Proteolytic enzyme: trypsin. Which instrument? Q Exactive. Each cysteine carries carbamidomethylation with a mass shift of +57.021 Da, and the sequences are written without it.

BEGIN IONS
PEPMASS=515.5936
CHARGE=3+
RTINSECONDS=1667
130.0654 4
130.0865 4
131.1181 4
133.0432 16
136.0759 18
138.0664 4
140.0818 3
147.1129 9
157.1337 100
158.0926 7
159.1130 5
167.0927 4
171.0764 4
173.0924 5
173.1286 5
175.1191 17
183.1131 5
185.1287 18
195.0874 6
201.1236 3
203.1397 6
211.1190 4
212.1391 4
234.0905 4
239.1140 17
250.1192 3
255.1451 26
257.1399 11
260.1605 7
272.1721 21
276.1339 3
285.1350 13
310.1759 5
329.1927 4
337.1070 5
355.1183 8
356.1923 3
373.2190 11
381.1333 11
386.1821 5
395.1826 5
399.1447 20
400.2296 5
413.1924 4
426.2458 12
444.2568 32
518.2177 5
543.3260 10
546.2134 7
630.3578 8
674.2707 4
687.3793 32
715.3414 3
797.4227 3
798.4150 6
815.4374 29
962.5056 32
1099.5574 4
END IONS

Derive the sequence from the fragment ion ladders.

With a charge of 3+, the precursor at m/z 515.5936 amounts to 1543.759 Da as a neutral molecule.

Start at 19.018 (water plus a proton) and follow the y series from the C-terminus:
y1 175.1191: +156.1013 = R
y2 272.1721: +97.0530 = P
y3 373.2190: +101.0469 = T
y4 444.2568: +71.0378 = A
y5 543.3260: +99.0692 = V
y6 630.3578: +87.0318 = S
y7 687.3793: +57.0215 = G
y8 815.4374: +128.0581 = Q
y9 962.5056: +147.0682 = F
y10 1099.5574: +137.0518 = H
End of the y ladder to MH+: 445.21 = unidentified residues

The steps fix [gap 445.21]HFQGSVATPR, where a mass stands for residues that they leave open.

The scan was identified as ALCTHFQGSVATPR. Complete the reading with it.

The gap of 445.21 is ALC[+57.0215]T, calculated 445.200.
Total: 1543.757 Da calculated, 1543.759 Da from the precursor.

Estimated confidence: 99%
Ions assigned: 175.12 y1 +R, 272.17 y2 +P, 373.22 y3 +T, 444.26 y4 +A, 543.33 y5 +V, 630.36 y6 +S, 687.38 y7 +G, 815.44 y8 +Q, 962.51 y9 +F, 1099.56 y10 +H, 185.13 b2 +AL, 158.09 y1-17, 255.15 y2-17, 356.19 y3-17, 426.25 y4-18, 797.42 y8-18, 798.42 y8-17, 157.13 a2, 173.09 int AT, 211.12 int TH-28, 239.11 int TH, 257.14 int HF-28, 276.13 int FQ, 285.14 int HF, 381.13 int CTH-18, 386.18 int THF, 399.14 int CTH, 413.19 int HFQ, 546.21 int CTHF, 133.04 imm(C(cam))